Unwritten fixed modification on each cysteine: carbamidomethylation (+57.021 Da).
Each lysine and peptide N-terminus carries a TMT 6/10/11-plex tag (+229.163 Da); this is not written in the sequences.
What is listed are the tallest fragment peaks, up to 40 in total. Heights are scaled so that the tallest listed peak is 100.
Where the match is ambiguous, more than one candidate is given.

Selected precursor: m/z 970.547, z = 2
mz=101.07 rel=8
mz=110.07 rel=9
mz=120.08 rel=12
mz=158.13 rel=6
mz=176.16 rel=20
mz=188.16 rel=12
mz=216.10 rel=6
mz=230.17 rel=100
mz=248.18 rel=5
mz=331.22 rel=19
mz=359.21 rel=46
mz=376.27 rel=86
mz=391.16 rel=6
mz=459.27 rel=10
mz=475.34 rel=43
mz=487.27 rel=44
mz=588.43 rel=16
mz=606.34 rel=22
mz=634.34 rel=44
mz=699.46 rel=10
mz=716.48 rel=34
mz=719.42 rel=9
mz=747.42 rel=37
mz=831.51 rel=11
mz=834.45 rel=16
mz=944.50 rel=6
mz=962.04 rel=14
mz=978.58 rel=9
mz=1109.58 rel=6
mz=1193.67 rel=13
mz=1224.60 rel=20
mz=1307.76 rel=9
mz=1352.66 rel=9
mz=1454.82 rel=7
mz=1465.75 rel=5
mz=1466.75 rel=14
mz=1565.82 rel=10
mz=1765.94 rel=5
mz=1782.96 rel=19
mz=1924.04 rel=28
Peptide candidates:
#1 EQFLSQFDQIVK	0.99
Intensity explained: 82%
Cleavages seen: 11 of 11
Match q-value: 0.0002
Protein: Coiled-coil domain-containing protein 93 (NEMVEDRAFT_v1g90329, A7RQW5)
Species: Nematostella vectensis
Stretches of unproven order: none
Ions assigned:
imm Q	101.07
imm F	120.08
int SQ	216.10
cleaved tag	230.17
a1	331.22
b1	359.21
y1	376.27
int QFD	391.16
a2	459.27
y2	475.34
b2	487.27
y3	588.43
a3	606.34
b3	634.34
y4-NH3	699.46
y4	716.48
a4	719.42
b4	747.42
y5	831.51
b5	834.45
b6-H2O	944.50
precursor-NH3 2+	962.04
y6	978.58
b7	1109.58
y8	1193.67
b8	1224.60
b9	1352.66
b10	1465.75

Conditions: organism=Nematostella vectensis. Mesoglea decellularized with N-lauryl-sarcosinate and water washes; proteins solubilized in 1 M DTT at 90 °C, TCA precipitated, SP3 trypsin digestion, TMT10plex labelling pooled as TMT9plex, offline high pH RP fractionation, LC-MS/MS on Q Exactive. The protease used was trypsin. Spectra were acquired on Q Exactive.